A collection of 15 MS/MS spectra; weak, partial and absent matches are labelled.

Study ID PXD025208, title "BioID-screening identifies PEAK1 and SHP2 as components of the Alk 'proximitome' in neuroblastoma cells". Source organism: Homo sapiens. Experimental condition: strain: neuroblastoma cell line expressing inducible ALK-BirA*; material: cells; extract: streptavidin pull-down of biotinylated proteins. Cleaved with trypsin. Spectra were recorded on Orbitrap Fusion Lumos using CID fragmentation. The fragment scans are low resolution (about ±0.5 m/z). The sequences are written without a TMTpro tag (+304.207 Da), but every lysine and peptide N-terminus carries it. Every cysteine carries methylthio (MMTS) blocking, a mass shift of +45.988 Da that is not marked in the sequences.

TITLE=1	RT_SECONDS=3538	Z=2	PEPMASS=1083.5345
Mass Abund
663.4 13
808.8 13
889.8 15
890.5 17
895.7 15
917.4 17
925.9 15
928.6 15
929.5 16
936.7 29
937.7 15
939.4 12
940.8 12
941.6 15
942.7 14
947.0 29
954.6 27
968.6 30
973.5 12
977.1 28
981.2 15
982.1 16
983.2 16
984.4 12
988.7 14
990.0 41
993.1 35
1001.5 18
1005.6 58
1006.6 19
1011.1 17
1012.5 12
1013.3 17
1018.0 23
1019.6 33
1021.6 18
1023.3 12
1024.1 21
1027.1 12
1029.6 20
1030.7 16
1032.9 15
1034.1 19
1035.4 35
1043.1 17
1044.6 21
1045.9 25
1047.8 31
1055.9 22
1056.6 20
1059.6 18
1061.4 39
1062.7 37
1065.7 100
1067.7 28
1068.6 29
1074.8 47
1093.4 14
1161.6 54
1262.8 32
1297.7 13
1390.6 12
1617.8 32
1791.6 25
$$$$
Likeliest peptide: EDNLNDSSQQLQDSLR (high)
Ions assigned: 1161.6 y10, 1390.6 y12, 1617.8 y14, 663.4 b3, 890.5 b5, 1005.6 b6, 1791.6 b13, 1056.6 y9-18, 1074.8 prec-18^2+, 1006.6 b6 iso1

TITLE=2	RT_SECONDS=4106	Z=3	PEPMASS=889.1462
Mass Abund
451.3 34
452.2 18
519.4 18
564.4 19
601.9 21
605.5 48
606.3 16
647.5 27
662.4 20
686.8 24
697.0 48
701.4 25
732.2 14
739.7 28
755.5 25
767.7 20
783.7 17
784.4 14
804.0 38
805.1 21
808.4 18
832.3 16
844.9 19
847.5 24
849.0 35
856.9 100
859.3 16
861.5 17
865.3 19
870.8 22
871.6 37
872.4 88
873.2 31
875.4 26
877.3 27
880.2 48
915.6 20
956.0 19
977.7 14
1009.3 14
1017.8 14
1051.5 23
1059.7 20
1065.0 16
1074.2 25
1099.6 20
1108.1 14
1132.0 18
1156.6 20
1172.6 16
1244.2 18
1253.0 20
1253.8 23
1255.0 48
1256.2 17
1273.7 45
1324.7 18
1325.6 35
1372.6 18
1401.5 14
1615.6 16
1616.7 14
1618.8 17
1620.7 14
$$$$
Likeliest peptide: VDINTPDVDVHGPDWHLK (very high)
Ions assigned: 451.3 y1, 564.4 y2, 701.4 y3, 1099.6 y6, 1156.6 y7, 647.5 y8^2+, 697.0 y9^2+, 804.0 y11^2+, 861.5 y12^2+, 1017.8 y15^2+, 1074.2 y16^2+, 1132.0 y17^2+, 519.4 b2, 847.5 b5, 1059.7 b7, 1273.7 b9, 1372.6 b10, 686.8 b10^2+, 755.5 b11^2+, 784.4 b12^2+, 832.3 b13^2+, 1051.5 b16^2+, 1108.1 b17^2+

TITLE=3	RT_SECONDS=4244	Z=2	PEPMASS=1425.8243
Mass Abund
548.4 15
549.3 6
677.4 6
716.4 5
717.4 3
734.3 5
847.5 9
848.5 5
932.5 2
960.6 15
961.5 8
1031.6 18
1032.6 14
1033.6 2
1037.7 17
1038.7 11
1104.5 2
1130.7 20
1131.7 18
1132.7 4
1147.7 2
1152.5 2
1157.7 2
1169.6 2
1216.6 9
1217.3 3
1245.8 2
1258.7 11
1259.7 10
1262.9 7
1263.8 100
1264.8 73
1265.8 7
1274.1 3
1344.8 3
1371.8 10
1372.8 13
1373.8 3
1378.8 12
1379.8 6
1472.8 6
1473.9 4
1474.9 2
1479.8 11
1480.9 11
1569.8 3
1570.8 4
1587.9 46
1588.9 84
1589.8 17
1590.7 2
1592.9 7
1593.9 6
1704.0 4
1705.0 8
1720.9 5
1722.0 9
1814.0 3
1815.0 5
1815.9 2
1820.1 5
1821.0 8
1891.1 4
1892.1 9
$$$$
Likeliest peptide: DAGEGLLAVQITDPEGKPK (very high)
Ions assigned: 1037.7 y4, 1263.8 y6, 1378.8 y7, 1479.8 y8, 1592.9 y9, 1720.9 y10, 1820.1 y11, 1891.1 y12, 1216.6 y18^2+, 677.4 b4, 734.3 b5, 847.5 b6, 960.6 b7, 1031.6 b8, 1130.7 b9, 1258.7 b10, 1371.8 b11, 1472.8 b12, 1587.9 b13, 1814.0 b15, 1245.8 y6-18, 1704.0 y10-17, 716.4 b5-18, 1569.8 b13-18, 1570.8 b13-17, 932.5 a7, 548.4 y2 or b3, 848.5 b6 iso1, 961.5 b7 iso1, 1032.6 b8 iso1, 1038.7 y4 iso1, 1131.7 b9 iso1, 1259.7 b10 iso1, 1264.8 y6 iso1, 1379.8 y7 iso1, 1473.9 b12 iso1, 1480.9 y8 iso1, 1593.9 y9 iso1

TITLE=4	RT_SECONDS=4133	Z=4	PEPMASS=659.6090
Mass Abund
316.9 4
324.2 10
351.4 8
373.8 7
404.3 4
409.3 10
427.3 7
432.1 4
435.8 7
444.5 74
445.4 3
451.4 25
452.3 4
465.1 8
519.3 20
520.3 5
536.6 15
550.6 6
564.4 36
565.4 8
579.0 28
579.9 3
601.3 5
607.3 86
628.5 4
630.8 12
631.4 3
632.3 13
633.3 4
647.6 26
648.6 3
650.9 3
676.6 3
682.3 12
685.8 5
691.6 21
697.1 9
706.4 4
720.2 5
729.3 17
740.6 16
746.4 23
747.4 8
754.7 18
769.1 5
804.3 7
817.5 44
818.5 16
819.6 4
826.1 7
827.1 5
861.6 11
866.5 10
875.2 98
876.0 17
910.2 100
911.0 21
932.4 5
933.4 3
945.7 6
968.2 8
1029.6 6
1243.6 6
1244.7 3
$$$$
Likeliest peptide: VDINAPDVDVHGPDWHLK (very high)
Ions assigned: 451.4 y1, 564.4 y2, 351.4 y3^2+, 444.5 y4^2+, 579.0 y7^2+, 647.6 y8^2+, 697.1 y9^2+, 465.1 y9^3+, 754.7 y10^2+, 536.6 y11^3+, 861.6 y12^2+, 910.2 y13^2+, 607.3 y13^3+, 945.7 y14^2+, 630.8 y14^3+, 404.3 b1, 519.3 b2, 632.3 b3, 746.4 b4, 409.3 b5^2+, 1029.6 b7, 1243.6 b9, 740.6 b11^2+, 769.1 b12^2+, 875.2 b14^2+, 968.2 b15^2+, 691.6 b16^3+, 729.3 b17^3+ or b4-17, 817.5 b5 or b13^2+, 452.3 y1 iso1, 520.3 b2 iso1, 565.4 y2 iso1, 633.3 b3 iso1, 747.4 b4 iso1, 1244.7 b9 iso1

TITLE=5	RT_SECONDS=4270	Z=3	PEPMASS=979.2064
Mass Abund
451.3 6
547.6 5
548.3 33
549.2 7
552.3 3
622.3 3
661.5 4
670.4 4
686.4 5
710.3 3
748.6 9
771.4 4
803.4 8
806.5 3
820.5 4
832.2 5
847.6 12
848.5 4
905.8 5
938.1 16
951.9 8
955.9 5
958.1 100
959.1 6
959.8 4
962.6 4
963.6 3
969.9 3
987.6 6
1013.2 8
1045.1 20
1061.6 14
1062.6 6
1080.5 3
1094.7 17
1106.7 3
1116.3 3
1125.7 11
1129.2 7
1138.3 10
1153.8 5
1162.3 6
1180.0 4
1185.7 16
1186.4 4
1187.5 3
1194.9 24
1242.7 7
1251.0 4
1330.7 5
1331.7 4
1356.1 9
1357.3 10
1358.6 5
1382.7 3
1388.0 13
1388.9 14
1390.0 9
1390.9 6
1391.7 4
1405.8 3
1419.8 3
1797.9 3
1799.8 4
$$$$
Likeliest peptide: FSM[+15.9949]PGFKGEGPDVDVSLPK (very high)
Ions assigned: 451.3 y1, 548.3 y2, 661.5 y3, 748.6 y4, 847.6 y5, 962.6 y6, 1061.6 y7, 1330.7 y10, 1125.7 y16^2+, 1242.7 y18^2+, 686.4 b3, 1419.8 b7, 803.4 b9^2+, 832.2 b10^2+, 938.1 b12^2+, 1045.1 b14^2+, 1094.7 b15^2+, 1138.3 b16^2+, 1194.9 b17^2+, 1129.2 b16-18^2+, 1185.7 b17-18^2+, 549.2 y2 iso1, 848.5 y5 iso1, 963.6 y6 iso1, 1062.6 y7 iso1, 1331.7 y10 iso1

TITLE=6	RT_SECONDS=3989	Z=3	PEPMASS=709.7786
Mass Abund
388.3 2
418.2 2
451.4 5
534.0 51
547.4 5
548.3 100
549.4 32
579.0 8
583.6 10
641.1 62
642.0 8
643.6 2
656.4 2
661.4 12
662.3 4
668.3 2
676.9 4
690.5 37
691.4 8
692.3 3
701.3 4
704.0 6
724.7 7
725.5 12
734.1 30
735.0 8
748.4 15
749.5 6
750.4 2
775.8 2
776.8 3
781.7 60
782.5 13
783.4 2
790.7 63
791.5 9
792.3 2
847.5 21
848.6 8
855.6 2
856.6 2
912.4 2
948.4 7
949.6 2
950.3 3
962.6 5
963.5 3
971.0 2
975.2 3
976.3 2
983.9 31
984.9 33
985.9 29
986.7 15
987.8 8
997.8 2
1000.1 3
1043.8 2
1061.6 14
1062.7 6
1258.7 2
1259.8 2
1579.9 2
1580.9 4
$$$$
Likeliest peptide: LKTDVDVSLPK (very high)
Ions assigned: 451.4 y1, 548.3 y2, 661.4 y3, 748.4 y4, 847.5 y5, 962.6 y6, 1061.6 y7, 855.6 y10^2+, 418.2 b1, 534.0 b4^2+, 583.6 b5^2+, 641.1 b6^2+, 690.5 b7^2+, 734.1 b8^2+, 1579.9 b9, 790.7 b9^2+, 781.7 b9-18^2+, 704.0 prec-18^3+, 549.4 y2 iso1, 662.3 y3 iso1, 749.5 y4 iso1, 848.6 y5 iso1, 963.5 y6 iso1, 1062.7 y7 iso1

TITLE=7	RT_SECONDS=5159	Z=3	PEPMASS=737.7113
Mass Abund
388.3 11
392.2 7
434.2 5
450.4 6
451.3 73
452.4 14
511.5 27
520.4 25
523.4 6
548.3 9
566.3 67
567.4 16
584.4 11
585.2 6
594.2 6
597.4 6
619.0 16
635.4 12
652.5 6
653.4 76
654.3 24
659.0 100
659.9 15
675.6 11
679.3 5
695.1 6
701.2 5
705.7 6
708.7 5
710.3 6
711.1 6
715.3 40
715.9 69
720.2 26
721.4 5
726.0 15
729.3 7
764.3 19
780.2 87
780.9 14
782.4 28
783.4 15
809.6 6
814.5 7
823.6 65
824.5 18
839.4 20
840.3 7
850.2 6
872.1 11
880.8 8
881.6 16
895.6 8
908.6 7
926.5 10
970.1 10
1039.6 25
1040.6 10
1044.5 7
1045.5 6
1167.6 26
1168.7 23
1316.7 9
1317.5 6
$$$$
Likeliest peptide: EYLESLQCLESDK (very high)
Ions assigned: 451.3 y1, 566.3 y2, 653.4 y3, 782.4 y4, 895.6 y5, 1044.5 y6, 434.2 b1, 597.4 b2, 710.3 b3, 839.4 b4, 926.5 b5, 1039.6 b6, 520.4 b6^2+, 1167.6 b7, 584.4 b7^2+, 1316.7 b8, 659.0 b8^2+, 715.3 b9^2+, 780.2 b10^2+, 823.6 b11^2+, 548.3 y2-18, 635.4 y3-18, 511.5 b6-18^2+, 814.5 b11-18^2+, 872.1 b12-18^2+, 452.4 y1 iso1, 567.4 y2 iso1, 654.3 y3 iso1, 783.4 y4 iso1, 840.3 b4 iso1, 1040.6 b6 iso1, 1168.7 b7 iso1, 1317.5 b8 iso1

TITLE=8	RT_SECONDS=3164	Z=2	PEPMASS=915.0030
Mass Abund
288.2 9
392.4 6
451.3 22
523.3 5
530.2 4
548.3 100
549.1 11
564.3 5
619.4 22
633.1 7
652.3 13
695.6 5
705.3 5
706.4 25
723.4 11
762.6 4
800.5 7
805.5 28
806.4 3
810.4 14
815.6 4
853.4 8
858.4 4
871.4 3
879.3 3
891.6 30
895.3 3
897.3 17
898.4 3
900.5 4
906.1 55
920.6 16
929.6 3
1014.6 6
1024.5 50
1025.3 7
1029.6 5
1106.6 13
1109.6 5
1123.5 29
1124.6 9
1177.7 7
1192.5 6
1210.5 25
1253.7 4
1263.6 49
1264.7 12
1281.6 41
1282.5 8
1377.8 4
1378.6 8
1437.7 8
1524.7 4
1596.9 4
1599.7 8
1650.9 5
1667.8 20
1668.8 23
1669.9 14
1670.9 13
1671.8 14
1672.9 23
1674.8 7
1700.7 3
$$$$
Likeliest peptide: SMEASVDVSAPK (very high)
Ions assigned: 451.3 y1, 548.3 y2, 619.4 y3, 706.4 y4, 805.5 y5, 920.6 y6, 1106.6 y8, 1177.7 y9, 1437.7 y11, 392.4 b1, 523.3 b2, 652.3 b3, 723.4 b4, 810.4 b5, 1024.5 b7, 1123.5 b8, 1210.5 b9, 1281.6 b10, 1378.6 b11, 705.3 b4-18, 1192.5 b9-18, 1263.6 b10-18, 1253.7 a10, 906.1 prec-18^2+, 806.4 y5 iso1, 1025.3 b7 iso1, 1124.6 b8 iso1, 1264.7 b10-18 iso1, 1282.5 b10 iso1

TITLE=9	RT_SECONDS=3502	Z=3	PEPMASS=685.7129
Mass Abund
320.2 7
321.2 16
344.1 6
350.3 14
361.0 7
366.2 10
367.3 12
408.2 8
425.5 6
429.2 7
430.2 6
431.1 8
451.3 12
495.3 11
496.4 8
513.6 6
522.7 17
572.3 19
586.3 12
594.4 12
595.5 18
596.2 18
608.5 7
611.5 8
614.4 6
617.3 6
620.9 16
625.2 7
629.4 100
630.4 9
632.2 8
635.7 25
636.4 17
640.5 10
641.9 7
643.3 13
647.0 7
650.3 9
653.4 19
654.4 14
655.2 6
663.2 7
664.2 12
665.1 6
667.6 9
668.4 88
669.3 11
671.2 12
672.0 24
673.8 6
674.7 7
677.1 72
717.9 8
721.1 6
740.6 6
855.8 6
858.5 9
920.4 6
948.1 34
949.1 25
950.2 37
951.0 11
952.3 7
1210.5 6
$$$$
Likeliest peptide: SQAEEEIDEIRK (high)
Ions assigned: 451.3 y1, 668.4 y8^2+ or b9^2+

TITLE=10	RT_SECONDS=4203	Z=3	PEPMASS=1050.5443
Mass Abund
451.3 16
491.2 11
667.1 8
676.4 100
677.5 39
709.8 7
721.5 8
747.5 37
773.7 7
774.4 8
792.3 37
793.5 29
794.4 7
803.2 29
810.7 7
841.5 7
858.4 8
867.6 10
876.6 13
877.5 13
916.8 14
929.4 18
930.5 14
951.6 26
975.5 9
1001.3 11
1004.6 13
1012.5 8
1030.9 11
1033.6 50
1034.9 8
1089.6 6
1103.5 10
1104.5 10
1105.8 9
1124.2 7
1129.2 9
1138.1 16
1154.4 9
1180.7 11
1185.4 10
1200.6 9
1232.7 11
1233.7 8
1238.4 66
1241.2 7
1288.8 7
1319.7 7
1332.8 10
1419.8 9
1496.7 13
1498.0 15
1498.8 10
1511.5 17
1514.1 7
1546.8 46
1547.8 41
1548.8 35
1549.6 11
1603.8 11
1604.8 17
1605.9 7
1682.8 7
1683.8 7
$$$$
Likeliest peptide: TDVTAPDVEVSQPGMEVDVEAPGAK (high)
Ions assigned: 451.3 y1, 676.4 y4, 747.5 y5, 876.6 y6, 975.5 y7, 1603.8 y13, 721.5 b4, 792.3 b5, 1004.6 b7, 1103.5 b8, 1232.7 b9, 1546.8 b12, 916.8 b15^2+, 1030.9 b17^2+, 1682.8 b14-18, 677.5 y4 iso1, 1233.7 b9 iso1, 1547.8 b12 iso1

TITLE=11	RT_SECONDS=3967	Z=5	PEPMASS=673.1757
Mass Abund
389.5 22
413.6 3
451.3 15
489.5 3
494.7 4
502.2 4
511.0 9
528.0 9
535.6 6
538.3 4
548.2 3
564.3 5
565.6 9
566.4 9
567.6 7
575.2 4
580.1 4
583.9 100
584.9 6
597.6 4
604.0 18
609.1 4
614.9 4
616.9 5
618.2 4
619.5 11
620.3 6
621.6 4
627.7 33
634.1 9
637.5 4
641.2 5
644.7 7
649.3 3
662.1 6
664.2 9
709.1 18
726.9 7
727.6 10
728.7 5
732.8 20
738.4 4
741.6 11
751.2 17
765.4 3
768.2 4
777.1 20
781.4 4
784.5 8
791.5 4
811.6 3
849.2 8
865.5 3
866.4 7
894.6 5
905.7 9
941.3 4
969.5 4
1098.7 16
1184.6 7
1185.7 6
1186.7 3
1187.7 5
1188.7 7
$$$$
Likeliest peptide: DAEMPATEKDLAEDAPWKK (very high)
Ions assigned: 451.3 y1, 583.9 y4^2+, 619.5 y5^2+, 741.6 y7^2+, 777.1 y8^2+, 751.2 b4, 511.0 b7^2+, 791.5 b9^2+, 905.7 b11^2+, 1098.7 b15^2+

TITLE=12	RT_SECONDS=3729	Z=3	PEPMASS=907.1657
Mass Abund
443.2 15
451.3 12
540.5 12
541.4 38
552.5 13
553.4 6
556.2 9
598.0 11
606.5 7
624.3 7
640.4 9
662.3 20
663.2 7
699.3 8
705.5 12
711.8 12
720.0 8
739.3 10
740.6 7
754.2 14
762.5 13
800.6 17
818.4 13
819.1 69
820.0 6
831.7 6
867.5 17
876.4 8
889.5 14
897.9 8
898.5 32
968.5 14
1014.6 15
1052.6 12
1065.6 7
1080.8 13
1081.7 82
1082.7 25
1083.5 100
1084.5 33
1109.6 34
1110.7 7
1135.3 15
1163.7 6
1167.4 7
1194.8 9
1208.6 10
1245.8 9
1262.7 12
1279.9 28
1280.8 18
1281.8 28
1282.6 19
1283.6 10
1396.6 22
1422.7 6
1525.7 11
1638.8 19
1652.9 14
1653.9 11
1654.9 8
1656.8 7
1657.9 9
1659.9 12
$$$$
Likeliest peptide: CVSVQTDPTDEIPTKK (very high)
Ions assigned: 451.3 y1, 1081.7 y4, 541.4 y4^2+, 1194.8 y5, 598.0 y5^2+, 662.3 y6^2+, 720.0 y7^2+, 819.1 y9^2+, 876.4 y10^2+, 640.4 b3, 739.3 b4, 867.5 b5, 968.5 b6, 1083.5 b7, 1396.6 b10, 1525.7 b11, 1638.8 b12, 1135.3 b15^2+, 1065.6 b7-18, 1082.7 y4 iso1, 1084.5 b7 iso1

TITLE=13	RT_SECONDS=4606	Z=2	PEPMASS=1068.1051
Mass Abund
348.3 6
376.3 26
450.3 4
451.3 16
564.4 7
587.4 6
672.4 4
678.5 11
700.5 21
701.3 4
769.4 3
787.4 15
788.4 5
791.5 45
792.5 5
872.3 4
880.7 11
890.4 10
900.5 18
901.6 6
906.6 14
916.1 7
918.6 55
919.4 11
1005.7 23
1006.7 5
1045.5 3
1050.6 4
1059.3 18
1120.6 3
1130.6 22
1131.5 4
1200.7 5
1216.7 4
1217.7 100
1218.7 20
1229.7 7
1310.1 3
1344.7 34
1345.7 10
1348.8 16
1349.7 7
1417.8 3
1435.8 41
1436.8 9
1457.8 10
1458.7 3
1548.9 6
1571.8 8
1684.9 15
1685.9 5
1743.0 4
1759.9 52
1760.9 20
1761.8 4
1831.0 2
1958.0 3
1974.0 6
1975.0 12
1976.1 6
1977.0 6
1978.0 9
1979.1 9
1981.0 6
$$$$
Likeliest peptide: APNISMPDVDLNLK (very high)
Ions assigned: 451.3 y1, 564.4 y2, 678.5 y3, 791.5 y4, 906.6 y5, 1005.7 y6, 1120.6 y7, 1217.7 y8, 1348.8 y9, 1435.8 y10, 1548.9 y11, 1759.9 y13, 880.7 y13^2+, 376.3 b1, 587.4 b3, 700.5 b4, 787.4 b5, 918.6 b6, 1130.6 b8, 1229.7 b9, 1344.7 b10, 1457.8 b11, 1571.8 b12, 1684.9 b13, 1200.7 y8-17, 1417.8 y10-18, 1743.0 y13-17, 769.4 b5-18, 900.5 b6-18, 348.3 a1, 672.4 a4, 890.4 a6, 1059.3 prec-18^2+, 701.3 b4 iso1, 788.4 b5 iso1, 792.5 y4 iso1, 919.4 b6 iso1, 1006.7 y6 iso1, 1131.5 b8 iso1, 1218.7 y8 iso1, 1345.7 b10 iso1, 1349.7 y9 iso1, 1436.8 y10 iso1, 1458.7 b11 iso1, 1685.9 b13 iso1, 1760.9 y13 iso1

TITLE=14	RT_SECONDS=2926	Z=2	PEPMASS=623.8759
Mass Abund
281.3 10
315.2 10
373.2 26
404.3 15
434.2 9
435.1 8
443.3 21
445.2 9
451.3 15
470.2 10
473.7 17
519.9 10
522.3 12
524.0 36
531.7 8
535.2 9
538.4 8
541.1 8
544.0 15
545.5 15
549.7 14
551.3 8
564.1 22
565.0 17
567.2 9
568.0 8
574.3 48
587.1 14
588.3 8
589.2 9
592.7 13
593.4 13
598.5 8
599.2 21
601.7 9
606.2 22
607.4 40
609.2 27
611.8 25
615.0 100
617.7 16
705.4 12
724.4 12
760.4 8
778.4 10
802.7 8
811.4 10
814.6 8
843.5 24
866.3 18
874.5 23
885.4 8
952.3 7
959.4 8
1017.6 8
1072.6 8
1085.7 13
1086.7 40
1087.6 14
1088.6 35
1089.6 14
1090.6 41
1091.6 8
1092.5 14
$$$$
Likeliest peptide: VAVQGDVVR (low)
Ions assigned: 373.2 y3, 843.5 y8, 404.3 b1, 574.3 b3, 874.5 b6, 1072.6 b8, 470.2 y4-18, 615.0 prec-18^2+

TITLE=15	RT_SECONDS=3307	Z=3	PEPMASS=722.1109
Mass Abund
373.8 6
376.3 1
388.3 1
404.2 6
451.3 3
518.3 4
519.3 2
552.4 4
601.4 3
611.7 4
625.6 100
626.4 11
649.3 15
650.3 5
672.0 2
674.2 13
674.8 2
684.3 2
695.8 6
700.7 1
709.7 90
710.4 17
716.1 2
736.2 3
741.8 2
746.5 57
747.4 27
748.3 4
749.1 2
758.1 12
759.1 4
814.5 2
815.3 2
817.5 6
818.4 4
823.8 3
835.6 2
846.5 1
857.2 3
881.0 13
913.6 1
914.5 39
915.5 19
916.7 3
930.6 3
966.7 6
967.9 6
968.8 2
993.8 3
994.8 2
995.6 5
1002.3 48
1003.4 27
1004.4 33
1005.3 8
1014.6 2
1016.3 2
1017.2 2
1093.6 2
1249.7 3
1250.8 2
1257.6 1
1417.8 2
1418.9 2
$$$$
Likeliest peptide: VNMPAKPAPPTK picked at isotope +1 (high)
Ions assigned: 451.3 y1, 552.4 y2, 746.5 y4, 914.5 y6, 881.0 y11^2+, 404.2 b1, 518.3 b2, 1249.7 b6, 625.6 b6^2+, 857.2 b11^2+, 814.5 y10-18^2+, 649.3 b3 or y3, 674.2 y7^2+ or b7^2+, 709.7 y8^2+ or b8^2+, 758.1 y9^2+ or b9^2+, 747.4 y4 iso1, 915.5 y6 iso1, 1250.8 b6 iso1